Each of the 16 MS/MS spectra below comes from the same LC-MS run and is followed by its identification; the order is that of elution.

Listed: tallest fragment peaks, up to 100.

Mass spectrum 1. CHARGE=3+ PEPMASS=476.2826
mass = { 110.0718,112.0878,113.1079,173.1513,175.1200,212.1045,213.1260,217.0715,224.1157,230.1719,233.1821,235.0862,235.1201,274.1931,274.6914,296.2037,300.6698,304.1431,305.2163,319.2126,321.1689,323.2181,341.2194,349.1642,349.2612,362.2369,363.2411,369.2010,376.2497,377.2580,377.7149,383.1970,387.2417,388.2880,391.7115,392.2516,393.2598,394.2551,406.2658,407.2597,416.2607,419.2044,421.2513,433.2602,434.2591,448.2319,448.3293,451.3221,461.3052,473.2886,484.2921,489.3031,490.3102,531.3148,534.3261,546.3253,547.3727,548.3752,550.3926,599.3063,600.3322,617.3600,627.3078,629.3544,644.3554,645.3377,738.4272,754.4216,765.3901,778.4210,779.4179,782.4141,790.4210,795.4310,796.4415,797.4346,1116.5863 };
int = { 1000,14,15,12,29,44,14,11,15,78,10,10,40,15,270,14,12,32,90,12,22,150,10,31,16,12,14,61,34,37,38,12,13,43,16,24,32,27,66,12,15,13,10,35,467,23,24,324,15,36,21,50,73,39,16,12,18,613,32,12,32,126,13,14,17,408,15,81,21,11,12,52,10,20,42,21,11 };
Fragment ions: 451.3221 is y1 +K(+304.21) | 548.3752 is y2 +P | 274.6914 is y2^2 | 323.2181 is y3^2 +P | 434.2591 is b1 +(+304.21)-E | 531.3148 is b2 +P | 782.4141 is b4 +NH | 391.7115 is b4^2 | 765.3901 is b4-NH3 | 383.1970 is b4-NH3^2 | 406.2658 is a1 | 617.3600 is a3 | 754.4216 is a4 | 212.1045 is int(PN) | 235.1201 is int(HP) | 349.1642 is int(PNH) | 110.0718 is immonium H | 305.2163 is tag ion
Suggested sequence: (+304.21)-EPNHPPK(+304.21)
Probability correct: 90%
Lower-ranked matches: none close
Calculated mass: 1425.8225 Da; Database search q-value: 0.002; Order taken from the database: N3-H4

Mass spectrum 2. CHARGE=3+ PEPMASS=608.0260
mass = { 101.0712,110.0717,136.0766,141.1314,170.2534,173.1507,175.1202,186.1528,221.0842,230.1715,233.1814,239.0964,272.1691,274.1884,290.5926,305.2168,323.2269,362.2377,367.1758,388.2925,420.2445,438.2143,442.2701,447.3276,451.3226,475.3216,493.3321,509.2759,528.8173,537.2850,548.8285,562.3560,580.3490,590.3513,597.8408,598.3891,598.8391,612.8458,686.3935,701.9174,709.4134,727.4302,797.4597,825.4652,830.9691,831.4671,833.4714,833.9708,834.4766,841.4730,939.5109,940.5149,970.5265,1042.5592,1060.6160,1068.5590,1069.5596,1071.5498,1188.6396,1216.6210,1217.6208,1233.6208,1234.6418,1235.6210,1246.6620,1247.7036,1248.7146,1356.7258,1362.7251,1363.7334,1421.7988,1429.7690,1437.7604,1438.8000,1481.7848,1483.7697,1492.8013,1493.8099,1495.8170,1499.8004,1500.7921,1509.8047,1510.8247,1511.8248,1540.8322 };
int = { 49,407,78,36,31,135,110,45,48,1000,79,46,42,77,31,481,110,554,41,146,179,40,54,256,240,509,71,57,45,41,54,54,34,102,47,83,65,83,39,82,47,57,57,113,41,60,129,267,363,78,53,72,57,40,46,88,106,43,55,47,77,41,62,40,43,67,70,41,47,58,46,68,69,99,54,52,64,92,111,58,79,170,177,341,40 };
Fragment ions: 451.3226 is y1 +K(+304.21) | 598.3891 is y2 +F | 727.4302 is y3 +E | 841.4730 is y4 +N | 970.5265 is y5 +E | 701.9174 is y6^2 +K(+304.21) | 420.2445 is b1 +(+304.21)-D | 612.8458 is b5^2 | 709.4134 is y3-H2O | 305.2168 is tag ion
Suggested sequence: (+304.21)-DK(+304.21)ENEFK(+304.21)
Probability correct: 90%
Lower-ranked matches: none close
Calculated mass: 1821.0454 Da; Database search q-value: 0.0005; Order taken from the database: none

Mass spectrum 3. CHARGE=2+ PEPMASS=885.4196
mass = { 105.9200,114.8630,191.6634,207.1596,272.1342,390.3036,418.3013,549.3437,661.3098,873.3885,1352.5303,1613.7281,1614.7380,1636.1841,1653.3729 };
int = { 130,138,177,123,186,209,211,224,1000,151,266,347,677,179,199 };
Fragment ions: 661.3098 is y5 | 873.3885 is y7 +PD | 1352.5303 is y11 | 418.3013 is b1 +(+304.21)-I | 549.3437 is b2 +M | 390.3036 is a1
Suggested sequence: (+304.21)-IMSC(+57.02)TPDTQC(+57.02)PR
Probability correct: 90%
Lower-ranked matches: none close
Calculated mass: 1768.8231 Da; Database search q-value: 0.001; Order taken from the database: S3-T5, P6-D7, T8-R12

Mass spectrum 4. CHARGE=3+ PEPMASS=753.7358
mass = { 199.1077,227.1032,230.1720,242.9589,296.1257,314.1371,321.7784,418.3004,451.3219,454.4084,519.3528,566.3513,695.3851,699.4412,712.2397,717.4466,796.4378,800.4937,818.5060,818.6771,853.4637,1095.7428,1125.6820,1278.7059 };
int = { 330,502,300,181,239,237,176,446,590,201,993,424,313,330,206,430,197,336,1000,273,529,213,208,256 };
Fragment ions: 451.3219 is y1 +K(+304.21) | 566.3513 is y2 +D | 695.3851 is y3 +E | 796.4378 is y4 +T | 853.4637 is y5 +G | 418.3004 is b1 +(+304.21)-L | 519.3528 is b2 +T | 717.4466 is b4 +PT | 818.5060 is b5 +T | 699.4412 is b4-H2O | 800.4937 is b5-H2O | 199.1077 is int(TP) | 227.1032 is int(PE) | 296.1257 is int(PES-H2O) | 314.1371 is int(PES)
Suggested sequence: (+304.21)-LTPTTPESSSTGTEDK(+304.21)
Probability correct: 99%
Lower-ranked matches: none close
Calculated mass: 2258.1775 Da; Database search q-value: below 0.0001; Order taken from the database: P3-T4, P6-T11

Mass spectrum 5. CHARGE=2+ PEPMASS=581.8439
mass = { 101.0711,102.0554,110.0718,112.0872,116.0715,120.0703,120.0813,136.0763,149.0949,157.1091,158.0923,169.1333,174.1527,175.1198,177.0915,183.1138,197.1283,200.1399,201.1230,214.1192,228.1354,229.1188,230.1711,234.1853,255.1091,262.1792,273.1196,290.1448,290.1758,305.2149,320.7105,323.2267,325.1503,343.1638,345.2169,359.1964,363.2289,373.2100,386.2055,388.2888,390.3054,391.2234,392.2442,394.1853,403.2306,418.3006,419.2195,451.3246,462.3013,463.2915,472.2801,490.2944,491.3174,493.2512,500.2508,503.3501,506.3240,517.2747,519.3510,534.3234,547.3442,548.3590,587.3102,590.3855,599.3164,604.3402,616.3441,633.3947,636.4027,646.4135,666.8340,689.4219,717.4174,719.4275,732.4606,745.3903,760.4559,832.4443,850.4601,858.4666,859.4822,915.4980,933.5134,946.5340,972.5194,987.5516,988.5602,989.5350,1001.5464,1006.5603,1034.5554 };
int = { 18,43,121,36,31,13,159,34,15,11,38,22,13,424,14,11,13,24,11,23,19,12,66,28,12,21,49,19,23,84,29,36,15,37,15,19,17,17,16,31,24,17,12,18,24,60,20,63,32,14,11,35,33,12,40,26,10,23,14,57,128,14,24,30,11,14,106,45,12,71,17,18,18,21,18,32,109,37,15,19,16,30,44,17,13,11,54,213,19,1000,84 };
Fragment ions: 175.1198 is y1 +R | 290.1448 is y2 +D | 403.2306 is y3 +I | 517.2747 is y4 +N | 616.3441 is y5 +V | 745.3903 is y6 +E | 418.3006 is b1 +(+304.21)-L | 547.3442 is b2 +E | 646.4135 is b3 +V | 760.4559 is b4 +N | 988.5602 is b6 +ID | 157.1091 is y1-H2O | 158.0923 is y1-NH3 | 273.1196 is y2-NH3 | 386.2055 is y3-NH3 | 500.2508 is y4-NH3 | 599.3164 is y5-NH3 | 390.3054 is a1 | 519.3510 is a2 | 732.4606 is a4 | 325.1503 is int(EVN-H2O) | 343.1638 is int(EVN) | 102.0554 is immonium E | 112.0872 is immonium R-NH3 | 305.2149 is tag ion
Suggested sequence: (+304.21)-LEVNIDR
Probability correct: 99%
Lower-ranked matches: none close
Calculated mass: 1161.6678 Da; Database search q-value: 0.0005; Order taken from the database: none

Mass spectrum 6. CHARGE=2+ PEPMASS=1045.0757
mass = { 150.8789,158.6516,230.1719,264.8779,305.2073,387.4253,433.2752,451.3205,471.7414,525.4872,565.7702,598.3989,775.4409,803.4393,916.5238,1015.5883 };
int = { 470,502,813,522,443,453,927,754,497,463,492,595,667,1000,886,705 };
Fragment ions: 451.3205 is y1 +K(+304.21) | 598.3989 is y2 +F | 433.2752 is b1 +(+304.21)-Q | 803.4393 is b5 | 916.5238 is b6 +L | 1015.5883 is b7 +V | 775.4409 is a5
Suggested sequence: (+304.21)-QGQGQLVTC(+57.02)SGAFK(+304.21)
Probability correct: 90%
Lower-ranked matches: none close
Calculated mass: 2088.1283 Da; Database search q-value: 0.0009; Order taken from the database: G2-Q5, T8-A12

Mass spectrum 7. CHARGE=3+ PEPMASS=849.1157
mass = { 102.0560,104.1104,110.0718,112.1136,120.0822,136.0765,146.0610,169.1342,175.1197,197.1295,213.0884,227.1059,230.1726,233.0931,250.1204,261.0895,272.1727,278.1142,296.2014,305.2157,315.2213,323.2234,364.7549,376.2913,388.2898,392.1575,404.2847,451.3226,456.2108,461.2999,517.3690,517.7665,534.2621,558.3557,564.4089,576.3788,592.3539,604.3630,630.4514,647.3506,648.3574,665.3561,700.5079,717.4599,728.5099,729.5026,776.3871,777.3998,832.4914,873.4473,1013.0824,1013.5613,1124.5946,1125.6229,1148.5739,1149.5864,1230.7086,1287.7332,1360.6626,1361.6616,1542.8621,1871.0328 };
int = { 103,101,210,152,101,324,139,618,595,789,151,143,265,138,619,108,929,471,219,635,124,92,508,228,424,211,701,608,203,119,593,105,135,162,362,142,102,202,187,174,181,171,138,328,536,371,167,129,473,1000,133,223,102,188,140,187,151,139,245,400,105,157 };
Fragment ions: 175.1197 is y1 +R | 534.2621 is y6 | 647.3506 is y7 +L | 776.3871 is y8 +E | 873.4473 is y9 +P | 1148.5739 is y11 +FQ | 1360.6626 is y13 +PD | 1124.5946 is y19^2 | 102.0560 is immonium E | 120.0822 is immonium F | 305.2157 is tag ion | 1149.5864 is y11 iso1 | 1361.6616 is y13 iso1
Suggested sequence: (+42.01)-VGVK(+304.21)PVGSDPDFQPELSGAGSR
Probability correct: 90%
Lower-ranked matches: none close
Calculated mass: 2544.3145 Da; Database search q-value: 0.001; Order taken from the database: V1-V3, K4-D9, P10-D11, F12-Q13, S17-S21

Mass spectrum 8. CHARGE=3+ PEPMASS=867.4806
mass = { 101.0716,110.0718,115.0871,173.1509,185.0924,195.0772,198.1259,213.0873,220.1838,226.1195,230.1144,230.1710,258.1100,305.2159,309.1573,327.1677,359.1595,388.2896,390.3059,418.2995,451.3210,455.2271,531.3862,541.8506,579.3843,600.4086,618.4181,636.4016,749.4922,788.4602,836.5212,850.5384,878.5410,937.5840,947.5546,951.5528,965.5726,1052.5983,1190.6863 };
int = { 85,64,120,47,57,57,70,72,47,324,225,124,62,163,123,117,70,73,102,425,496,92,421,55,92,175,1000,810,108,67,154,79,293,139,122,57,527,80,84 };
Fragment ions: 451.3210 is y1 +K(+304.21) | 579.3843 is y2 +Q | 636.4016 is y3 +G | 749.4922 is y4 +I | 836.5212 is y5 +S | 951.5528 is y6 +D | 1052.5983 is y7 +T | 418.2995 is b1 +(+304.21)-L | 531.3862 is b2 +L | 618.4181 is b3 +S | 878.5410 is b5 +PY | 965.5726 is b6 +S | 1190.6863 is b8 +PQ | 600.4086 is b3-H2O | 947.5546 is b6-H2O | 390.3059 is a1 | 850.5384 is a5 | 185.0924 is int(SP) | 198.1259 is int(PQ-CO) | 226.1195 is int(PQ) | 230.1144 is int(QT) | 258.1100 is int(QE) | 309.1573 is int(PQT-H2O) | 327.1677 is int(PQT) | 359.1595 is int(TQE) | 455.2271 is int(PQTQ) | 101.0716 is immonium Q | 305.2159 is tag ion
Suggested sequence: (+304.21)-LLSPYSPQTQETDSIGQK(+304.21)
Probability correct: 99%
Lower-ranked matches: none close
Calculated mass: 2599.3990 Da; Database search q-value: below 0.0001; Order taken from the database: P4-Y5, P7-Q8, T9-E11

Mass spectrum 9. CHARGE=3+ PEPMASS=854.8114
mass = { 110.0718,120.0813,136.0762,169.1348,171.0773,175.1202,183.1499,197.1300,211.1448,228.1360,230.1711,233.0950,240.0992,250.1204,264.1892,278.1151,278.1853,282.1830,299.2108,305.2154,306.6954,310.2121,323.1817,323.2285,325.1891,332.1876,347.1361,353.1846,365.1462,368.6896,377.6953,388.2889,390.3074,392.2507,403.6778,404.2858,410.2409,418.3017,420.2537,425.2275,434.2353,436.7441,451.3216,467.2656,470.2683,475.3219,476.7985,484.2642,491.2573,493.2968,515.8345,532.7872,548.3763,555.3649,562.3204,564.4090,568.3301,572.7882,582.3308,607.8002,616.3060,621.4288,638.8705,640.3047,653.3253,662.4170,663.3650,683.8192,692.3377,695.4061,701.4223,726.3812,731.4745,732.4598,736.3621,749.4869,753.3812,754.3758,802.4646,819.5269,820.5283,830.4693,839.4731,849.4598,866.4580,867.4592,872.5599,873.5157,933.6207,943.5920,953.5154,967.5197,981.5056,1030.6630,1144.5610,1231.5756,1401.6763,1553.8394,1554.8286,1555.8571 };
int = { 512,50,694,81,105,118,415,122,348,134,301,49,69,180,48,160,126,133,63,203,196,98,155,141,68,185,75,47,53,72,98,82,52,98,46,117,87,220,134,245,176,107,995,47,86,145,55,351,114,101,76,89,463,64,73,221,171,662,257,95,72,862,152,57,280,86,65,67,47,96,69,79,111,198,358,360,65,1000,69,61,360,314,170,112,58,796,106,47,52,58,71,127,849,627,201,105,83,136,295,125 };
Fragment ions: 451.3216 is y1 +K(+304.21) | 564.4090 is y2 +I | 621.4288 is y3 +G | 749.4869 is y4 +Q | 820.5283 is y5 +A | 1030.6630 is y7 +PL | 515.8345 is y7^2 | 392.2507 is b1 +(+304.21)-S | 493.2968 is b2 +T | 653.3253 is b3 +C(+57.02) | 754.3758 is b4 +T | 867.4592 is b5 +I | 981.5056 is b6 +N | 1144.5610 is b7 +Y | 731.4745 is y4-H2O | 732.4598 is y4-NH3 | 701.4223 is y11-NH3^2 | 839.4731 is y13-H2O^2 | 736.3621 is b4-H2O | 1401.6763 is b10-H2O | 726.3812 is a4 | 953.5154 is a6 | 183.1499 is int(LP-CO) | 211.1448 is int(LP) | 228.1360 is int(IN) | 250.1204 is int(NY-CO) | 278.1151 is int(NY) | 282.1830 is int(PLA) | 347.1361 is int(NYS-H2O) | 365.1462 is int(NYS) | 410.2409 is int(PLAQ) | 467.2656 is int(PLAQG) | 136.0762 is immonium Y | 305.2154 is tag ion
Suggested sequence: (+304.21)-STC(+57.02)TINYSTSLPLAQGIK(+304.21)
Probability correct: 99%
Lower-ranked matches: none close
Calculated mass: 2561.4020 Da; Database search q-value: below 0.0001; Order taken from the database: S8-L11, P12-L13

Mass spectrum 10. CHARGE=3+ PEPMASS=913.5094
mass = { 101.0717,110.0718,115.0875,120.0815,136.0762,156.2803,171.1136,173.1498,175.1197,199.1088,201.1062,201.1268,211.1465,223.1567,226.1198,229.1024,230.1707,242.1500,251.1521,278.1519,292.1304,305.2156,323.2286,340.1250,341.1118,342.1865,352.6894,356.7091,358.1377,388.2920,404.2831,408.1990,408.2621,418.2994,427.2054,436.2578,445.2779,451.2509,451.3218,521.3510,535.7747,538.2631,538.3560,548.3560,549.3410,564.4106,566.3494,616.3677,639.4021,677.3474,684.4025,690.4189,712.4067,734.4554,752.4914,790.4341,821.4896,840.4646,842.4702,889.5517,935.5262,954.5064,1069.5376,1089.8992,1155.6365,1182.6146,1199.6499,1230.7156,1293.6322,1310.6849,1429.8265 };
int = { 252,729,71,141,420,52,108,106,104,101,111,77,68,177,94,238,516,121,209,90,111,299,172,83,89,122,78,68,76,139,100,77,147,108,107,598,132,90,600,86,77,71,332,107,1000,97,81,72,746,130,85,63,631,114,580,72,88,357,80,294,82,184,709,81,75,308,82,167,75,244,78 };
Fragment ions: 451.3218 is y1 +K(+304.21) | 538.3560 is y2 +S | 639.4021 is y3 +T | 752.4914 is y4 +L | 889.5517 is y5 +H | 445.2779 is y5^2 | 1230.7156 is y8 +PML | 436.2578 is b1 +(+304.21)-M | 549.3410 is b2 +L | 712.4067 is b3 +Y | 840.4646 is b4 +Q | 954.5064 is b5 +N | 1069.5376 is b6 +D | 1182.6146 is b7 +L | 1310.6849 is b8 +Q | 408.2621 is a1 | 521.3510 is a2 | 684.4025 is a3 | 171.1136 is int(PT-CO) | 199.1088 is int(PT) | 201.1062 is int(PM-CO) | 223.1567 is int(LH-CO) | 226.1198 is int(QP) | 229.1024 is int(PM) | 242.1500 is int(LQ) | 251.1521 is int(LH) | 292.1304 is int(YQ) | 342.1865 is int(PML) | 358.1377 is int(QND) | 427.2054 is int(PTPM) | 677.3474 is int(PTPMLH) | 101.0717 is immonium Q | 110.0718 is immonium H | 136.0762 is immonium Y | 305.2156 is tag ion
Suggested sequence: (+304.21)-MLYQNDLQPTPMLHLTSK(+304.21)
Probability correct: 90%
Lower-ranked matches: none close
Calculated mass: 2737.4792 Da; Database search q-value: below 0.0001; Order taken from the database: P9-T10, P11-L13

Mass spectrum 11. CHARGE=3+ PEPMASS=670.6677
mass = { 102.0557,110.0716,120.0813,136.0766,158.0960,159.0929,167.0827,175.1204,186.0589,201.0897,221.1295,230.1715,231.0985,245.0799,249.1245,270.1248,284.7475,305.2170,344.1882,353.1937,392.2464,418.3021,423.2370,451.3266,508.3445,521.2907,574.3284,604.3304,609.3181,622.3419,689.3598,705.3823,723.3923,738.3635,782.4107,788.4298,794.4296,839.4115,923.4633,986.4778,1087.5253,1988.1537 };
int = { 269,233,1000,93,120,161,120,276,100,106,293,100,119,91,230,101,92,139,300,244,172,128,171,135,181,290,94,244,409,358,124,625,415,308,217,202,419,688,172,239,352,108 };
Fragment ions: 175.1204 is y1 +R | 423.2370 is y3 +TF | 609.3181 is y4 +W | 738.3635 is y5 +E | 839.4115 is y6 +T | 986.4778 is y7 +F | 1087.5253 is y8 +T | 392.2464 is b1 +(+304.21)-S | 521.2907 is b2 +E | 622.3419 is b3 +T | 723.3923 is b4 +T | 794.4296 is b5 +A | 923.4633 is b6 +E | 158.0960 is y1-NH3 | 604.3304 is b3-H2O | 705.3823 is b4-H2O | 201.0897 is int(AE) | 221.1295 is int(TF-CO) | 231.0985 is int(ET) | 249.1245 is int(TF) | 102.0557 is immonium E | 120.0813 is immonium F | 159.0929 is immonium W | 305.2170 is tag ion
Suggested sequence: (+304.21)-SETTAETFTEWTFR
Probability correct: 99%
Lower-ranked matches: none close
Calculated mass: 2008.9703 Da; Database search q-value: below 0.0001; Order taken from the database: T12-F13

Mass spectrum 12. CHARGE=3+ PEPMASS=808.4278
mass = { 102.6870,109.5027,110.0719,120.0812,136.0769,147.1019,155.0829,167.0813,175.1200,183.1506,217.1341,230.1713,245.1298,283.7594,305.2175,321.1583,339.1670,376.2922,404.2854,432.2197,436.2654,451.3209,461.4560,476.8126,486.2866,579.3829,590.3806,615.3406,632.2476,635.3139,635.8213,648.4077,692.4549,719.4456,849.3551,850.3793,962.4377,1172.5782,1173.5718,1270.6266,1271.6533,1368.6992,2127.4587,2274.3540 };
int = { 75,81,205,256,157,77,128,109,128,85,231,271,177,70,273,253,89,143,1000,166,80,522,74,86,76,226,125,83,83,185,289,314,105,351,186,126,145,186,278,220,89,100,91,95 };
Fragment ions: 175.1200 is y1 +R | 432.2197 is y3 +QE | 849.3551 is y7 | 962.4377 is y8 +L | 1172.5782 is y10 +PL | 635.3139 is y11^2 +P | 404.2854 is b1 +(+304.21)-V | 648.4077 is b3 +PF | 719.4456 is b4 +A | 376.2922 is a1 | 339.1670 is int(PGPS) | 120.0812 is immonium F | 305.2175 is tag ion | 635.8213 is y11^2 iso1
Suggested sequence: (+304.21)-VPFAPGPSPPPLLGNMDQER
Probability correct: 90%
Lower-ranked matches: none close
Calculated mass: 2422.2640 Da; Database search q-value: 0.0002; Order taken from the database: P2-F3, P5-P9, P11-L12, G14-D17, Q18-E19

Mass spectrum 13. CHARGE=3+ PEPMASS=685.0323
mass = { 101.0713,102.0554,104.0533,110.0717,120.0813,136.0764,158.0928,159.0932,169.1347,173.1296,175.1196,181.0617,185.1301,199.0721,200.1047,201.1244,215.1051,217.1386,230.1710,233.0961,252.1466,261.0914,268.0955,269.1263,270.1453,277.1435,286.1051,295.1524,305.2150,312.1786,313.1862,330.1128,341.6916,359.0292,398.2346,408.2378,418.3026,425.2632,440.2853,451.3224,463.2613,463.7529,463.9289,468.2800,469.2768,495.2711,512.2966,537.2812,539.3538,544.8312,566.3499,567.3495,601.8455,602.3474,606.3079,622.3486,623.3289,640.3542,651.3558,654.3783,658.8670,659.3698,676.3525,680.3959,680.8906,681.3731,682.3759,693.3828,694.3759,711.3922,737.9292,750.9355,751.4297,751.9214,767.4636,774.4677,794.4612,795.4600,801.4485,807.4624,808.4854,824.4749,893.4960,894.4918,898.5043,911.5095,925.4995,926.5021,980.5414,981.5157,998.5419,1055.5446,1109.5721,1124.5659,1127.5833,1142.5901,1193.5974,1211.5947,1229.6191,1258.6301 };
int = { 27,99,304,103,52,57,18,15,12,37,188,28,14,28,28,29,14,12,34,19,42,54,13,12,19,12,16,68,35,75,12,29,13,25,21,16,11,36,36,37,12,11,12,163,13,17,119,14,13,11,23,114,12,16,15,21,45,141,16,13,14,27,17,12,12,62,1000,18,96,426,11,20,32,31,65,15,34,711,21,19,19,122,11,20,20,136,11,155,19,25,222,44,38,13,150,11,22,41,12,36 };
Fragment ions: 175.1196 is y1 +R | 312.1786 is y2 +H | 425.2632 is y3 +I | 512.2966 is y4 +S | 640.3542 is y5 +Q | 711.3922 is y6 +A | 824.4749 is y7 +I | 911.5095 is y8 +S | 998.5419 is y9 +S | 1127.5833 is y10 +E | 1258.6301 is y11 +M | 468.2800 is b1 +(+304.21)-Y | 567.3495 is b2 +V | 682.3759 is b3 +D | 795.4600 is b4 +L | 926.5021 is b5 +M | 1055.5446 is b6 +E | 1229.6191 is b8 +SS | 158.0928 is y1-NH3 | 295.1524 is y2-NH3 | 408.2378 is y3-NH3 | 495.2711 is y4-NH3 | 622.3486 is y5-H2O | 623.3289 is y5-NH3 | 693.3828 is y6-H2O | 893.4960 is y8-H2O | 981.5157 is y9-NH3 | 1109.5721 is y10-H2O | 1124.5659 is b7-H2O | 1211.5947 is b8-H2O | 440.2853 is a1 | 539.3538 is a2 | 654.3783 is a3 | 767.4636 is a4 | 898.5043 is a5 | 173.1296 is int(SI-CO) | 185.1301 is int(IA) | 200.1047 is int(AQ) | 201.1244 is int(SI) | 215.1051 is int(VD) | 233.0961 is int(ME-CO) | 261.0914 is int(ME) | 313.1862 is int(IAQ) | 101.0713 is immonium Q | 102.0554 is immonium E | 104.0533 is immonium M | 110.0717 is immonium H | 136.0764 is immonium Y | 305.2150 is tag ion
Suggested sequence: (+304.21)-YVDLMESSIAQSIHR
Probability correct: 99%
Lower-ranked matches: none close
Calculated mass: 2052.0635 Da; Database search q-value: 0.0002; Order taken from the database: none

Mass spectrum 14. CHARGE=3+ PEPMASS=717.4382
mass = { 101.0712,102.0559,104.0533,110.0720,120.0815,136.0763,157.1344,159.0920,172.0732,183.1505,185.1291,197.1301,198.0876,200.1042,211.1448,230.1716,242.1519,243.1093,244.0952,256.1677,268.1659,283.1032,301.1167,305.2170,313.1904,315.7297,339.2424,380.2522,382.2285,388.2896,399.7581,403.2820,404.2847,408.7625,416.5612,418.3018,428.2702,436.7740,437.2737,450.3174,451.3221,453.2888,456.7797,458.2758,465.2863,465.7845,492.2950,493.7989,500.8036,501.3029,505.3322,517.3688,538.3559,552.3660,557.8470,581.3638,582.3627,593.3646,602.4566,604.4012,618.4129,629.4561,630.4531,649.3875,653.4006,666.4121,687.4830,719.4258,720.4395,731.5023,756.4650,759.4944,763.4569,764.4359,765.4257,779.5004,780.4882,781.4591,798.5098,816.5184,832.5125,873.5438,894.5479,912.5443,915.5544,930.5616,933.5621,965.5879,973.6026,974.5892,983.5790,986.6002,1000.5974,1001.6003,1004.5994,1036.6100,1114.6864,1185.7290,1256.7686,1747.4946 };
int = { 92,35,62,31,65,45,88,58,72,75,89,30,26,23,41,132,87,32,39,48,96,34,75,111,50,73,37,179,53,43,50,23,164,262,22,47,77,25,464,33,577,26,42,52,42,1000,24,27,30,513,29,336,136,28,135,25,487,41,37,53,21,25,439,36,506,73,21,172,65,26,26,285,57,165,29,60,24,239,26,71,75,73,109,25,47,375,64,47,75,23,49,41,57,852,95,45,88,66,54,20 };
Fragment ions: 451.3221 is y1 +K(+304.21) | 582.3627 is y2 +M | 653.4006 is y3 +A | 781.4591 is y4 +Q | 894.5479 is y5 +L | 965.5879 is y6 +A | 1036.6100 is y7 +A | 404.2847 is b1 +(+304.21)-V | 517.3688 is b2 +I | 630.4531 is b3 +I | 759.4944 is b4 +E | 816.5184 is b5 +G | 873.5438 is b6 +G | 930.5616 is b7 +G | 1001.6003 is b8 +A | 1114.6864 is b9 +L | 1185.7290 is b10 +A | 1256.7686 is b11 +A | 764.4359 is y4-NH3 | 798.5098 is b5-H2O | 912.5443 is b7-H2O | 602.4566 is a3 | 731.5023 is a4 | 973.6026 is a8 | 157.1344 is int(AL-CO) | 172.0732 is int(GGG) | 185.1291 is int(AL) | 200.1042 is int(QA) | 242.1519 is int(LQ) | 243.1093 is int(GGGA) | 244.0952 is int(EGG) | 256.1677 is int(ALA) | 301.1167 is int(EGGG) | 313.1904 is int(ALQ) | 101.0712 is immonium Q | 102.0559 is immonium E | 104.0533 is immonium M | 305.2170 is tag ion
Suggested sequence: (+304.21)-VIIEGGGALAALQAMK(+304.21)
Probability correct: 99%
Lower-ranked matches: none close
Calculated mass: 2149.2790 Da; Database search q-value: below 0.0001; Order taken from the database: none

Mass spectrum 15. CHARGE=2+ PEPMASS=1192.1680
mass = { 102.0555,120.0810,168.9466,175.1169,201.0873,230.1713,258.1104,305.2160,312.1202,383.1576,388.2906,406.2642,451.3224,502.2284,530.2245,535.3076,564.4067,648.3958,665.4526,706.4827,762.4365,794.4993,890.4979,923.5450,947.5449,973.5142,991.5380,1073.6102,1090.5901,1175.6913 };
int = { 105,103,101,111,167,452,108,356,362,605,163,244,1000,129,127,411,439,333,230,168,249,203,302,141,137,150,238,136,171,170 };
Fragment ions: 451.3224 is y1 +K(+304.21) | 564.4067 is y2 +L | 665.4526 is y3 +T | 794.4993 is y4 +E | 923.5450 is y5 +E | 406.2642 is b1 +(+304.21)-T | 535.3076 is b2 +E | 648.3958 is b3 +L | 762.4365 is b4 +N | 890.4979 is b5 +Q | 991.5380 is b6 +T | 258.1104 is int(QE) | 102.0555 is immonium E | 305.2160 is tag ion
Suggested sequence: (+304.21)-TELNQTVQELEETLK(+304.21)
Probability correct: 99%
Lower-ranked matches: none close
Calculated mass: 2382.3139 Da; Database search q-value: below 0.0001; Order taken from the database: V7-L10

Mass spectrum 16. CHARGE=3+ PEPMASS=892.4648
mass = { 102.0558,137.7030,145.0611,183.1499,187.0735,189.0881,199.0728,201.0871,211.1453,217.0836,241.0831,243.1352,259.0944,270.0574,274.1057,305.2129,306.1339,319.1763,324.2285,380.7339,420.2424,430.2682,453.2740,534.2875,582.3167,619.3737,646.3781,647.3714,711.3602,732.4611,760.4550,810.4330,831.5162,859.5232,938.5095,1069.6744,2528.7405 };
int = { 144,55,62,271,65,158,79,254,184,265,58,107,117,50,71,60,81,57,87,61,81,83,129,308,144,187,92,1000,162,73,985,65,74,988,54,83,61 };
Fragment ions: 306.1339 is y3 +SEA | 420.2424 is b1 +(+304.21)-D | 534.2875 is b2 +N | 647.3714 is b3 +L | 760.4550 is b4 +I | 859.5232 is b5 +V | 1069.6744 is b7 +PI | 201.0871 is y2-H2O | 619.3737 is a3 | 732.4611 is a4 | 145.0611 is int(SG) | 183.1499 is int(PI-CO) | 187.0735 is int(GE) | 189.0881 is int(ES-CO) | 199.0728 is int(ES-H2O) | 211.1453 is int(PI) | 217.0836 is int(ES) | 241.0831 is int(EE-H2O) | 243.1352 is int(LE) | 259.0944 is int(EE) | 274.1057 is int(SGE) | 324.2285 is int(PIL) | 453.2740 is int(PILE) | 582.3167 is int(PILEE) | 711.3602 is int(PILEEE) | 102.0558 is immonium E
Suggested sequence: (+304.21)-DNLIVPILEEEVQNSVSGESEA
Probability correct: 90%
Lower-ranked matches: none close
Calculated mass: 2674.3510 Da; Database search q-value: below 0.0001; Order taken from the database: P6-I7, L8-E19, S20-A22

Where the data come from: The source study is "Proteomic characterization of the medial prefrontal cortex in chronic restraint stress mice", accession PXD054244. Organism: Mus musculus. Protease used: trypsin. Data acquired on Orbitrap Fusion Lumos.